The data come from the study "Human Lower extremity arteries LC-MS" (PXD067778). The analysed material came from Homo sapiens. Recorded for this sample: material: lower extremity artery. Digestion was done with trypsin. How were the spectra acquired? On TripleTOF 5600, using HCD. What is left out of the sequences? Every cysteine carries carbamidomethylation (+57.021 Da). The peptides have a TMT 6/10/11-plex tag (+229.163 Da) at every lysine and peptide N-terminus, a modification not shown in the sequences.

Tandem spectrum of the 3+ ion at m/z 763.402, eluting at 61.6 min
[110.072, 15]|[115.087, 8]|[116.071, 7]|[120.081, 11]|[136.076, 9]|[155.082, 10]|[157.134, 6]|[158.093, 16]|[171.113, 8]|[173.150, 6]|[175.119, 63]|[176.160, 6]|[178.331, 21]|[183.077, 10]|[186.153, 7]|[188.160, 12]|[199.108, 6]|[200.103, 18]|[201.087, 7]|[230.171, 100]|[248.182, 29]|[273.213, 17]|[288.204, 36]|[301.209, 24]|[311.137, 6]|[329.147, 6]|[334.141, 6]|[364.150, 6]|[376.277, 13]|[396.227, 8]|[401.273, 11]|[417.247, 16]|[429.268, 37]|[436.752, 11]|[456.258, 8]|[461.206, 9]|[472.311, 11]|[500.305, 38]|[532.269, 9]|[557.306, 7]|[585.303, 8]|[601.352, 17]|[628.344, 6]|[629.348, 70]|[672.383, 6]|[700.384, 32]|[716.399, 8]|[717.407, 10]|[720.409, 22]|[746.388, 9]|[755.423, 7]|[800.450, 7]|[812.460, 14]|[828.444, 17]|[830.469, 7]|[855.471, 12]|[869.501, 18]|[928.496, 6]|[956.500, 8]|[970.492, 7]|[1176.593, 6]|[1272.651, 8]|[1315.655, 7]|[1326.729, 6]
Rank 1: AQAEAQQPTFDALRDELR
Reliability: 0.99
PTMs: only the fixed ones
Formula: C95[13C]4H159N28[15N]O33
Theoretical neutral mass: 2287.1760 Da
Cleavages seen: 12 of 17
Taxon: Homo sapiens
Observed mass: 2287.184 Da
Fragment annotation: 120.081 [imm. F] | 158.093 [y1-NH3] | 171.113 [PT-CO internal] | 175.119 [y1] | 183.077 [AE-H2O internal] | 199.108 [PT internal] | 200.103 [QA internal] | 201.087 [AE internal] | 230.171 [whole tag] | 273.213 [a1] | 288.204 [y2] | 301.209 [b1] | 311.137 [QAE-H2O internal] | 329.147 [QAE internal] | 334.141 [FDA internal] | 364.150 [TFD internal] | 401.273 [a2] | 417.247 [y3] | 429.268 [b2] | 436.752 [y7 2+] | 456.258 [DALR internal] | 461.206 [PTFD internal] | 472.311 [a3] | 500.305 [b3] | 532.269 [y4] | 601.352 [a4] | 629.348 [b4] | 700.384 [b5] | 800.450 [a6] | 828.444 [b6] | 855.471 [y7-NH3] | 956.500 [b7] | 970.492 [y8-NH3]